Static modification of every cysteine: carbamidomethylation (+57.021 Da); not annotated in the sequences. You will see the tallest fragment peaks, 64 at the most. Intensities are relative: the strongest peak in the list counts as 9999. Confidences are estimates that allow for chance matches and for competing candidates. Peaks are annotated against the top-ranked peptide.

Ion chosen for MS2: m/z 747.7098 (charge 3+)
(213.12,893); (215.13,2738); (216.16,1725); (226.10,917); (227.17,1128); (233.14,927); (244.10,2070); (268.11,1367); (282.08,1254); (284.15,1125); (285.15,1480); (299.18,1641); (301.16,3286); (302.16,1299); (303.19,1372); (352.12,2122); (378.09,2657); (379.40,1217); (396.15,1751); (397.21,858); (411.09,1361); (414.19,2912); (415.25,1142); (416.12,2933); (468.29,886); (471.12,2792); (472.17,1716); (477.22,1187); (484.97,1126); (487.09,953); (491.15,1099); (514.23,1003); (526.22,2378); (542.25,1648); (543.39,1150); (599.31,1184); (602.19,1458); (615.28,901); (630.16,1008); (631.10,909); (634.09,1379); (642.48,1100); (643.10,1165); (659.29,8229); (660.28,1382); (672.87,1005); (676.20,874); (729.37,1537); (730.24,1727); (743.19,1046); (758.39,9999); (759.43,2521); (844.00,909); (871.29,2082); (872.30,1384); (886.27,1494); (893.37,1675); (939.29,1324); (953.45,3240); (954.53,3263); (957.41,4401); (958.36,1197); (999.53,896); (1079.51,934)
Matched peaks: 244.10 = y2+ +PK | 301.16 = y3+ +G | 414.19 = y4+ +L | 471.12 = y5+ +G | 602.19 = y6+ +M | 659.29 = y7+ +G | 758.39 = y8+ +V | 999.53 = y10+ +QI | 643.10 = y13++ +PTS | 416.12 = b5+ | 957.41 = b10+ | 226.10 = y2-H2O+ | 284.15 = y3-NH3+ | 415.25 = y4+ M+1 | 660.28 = y7+ M+1 | 759.43 = y8+ M+1 | 958.36 = b10+ M+1
Top candidate: GGPGM(ox)PEMLAPTSQIVGMGLGPK, probability 75%; or GGPGMPEM(ox)LAPTSQIVGMGLGPK, probability 25%
Protein's organism: Bacillus subtilis

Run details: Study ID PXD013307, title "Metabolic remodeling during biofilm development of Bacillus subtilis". This one is from Bacillus subtilis subsp. subtilis NCIB 3610 = ATCC 6051 = DSM 10. Experimental condition: strain: NCIB 3610; material: pellicle biofilm cells; time: 32 h. The proteins underwent trypsin digestion. Fragmentation by HCD. MS2 resolution: low (0.5 m/z tolerance).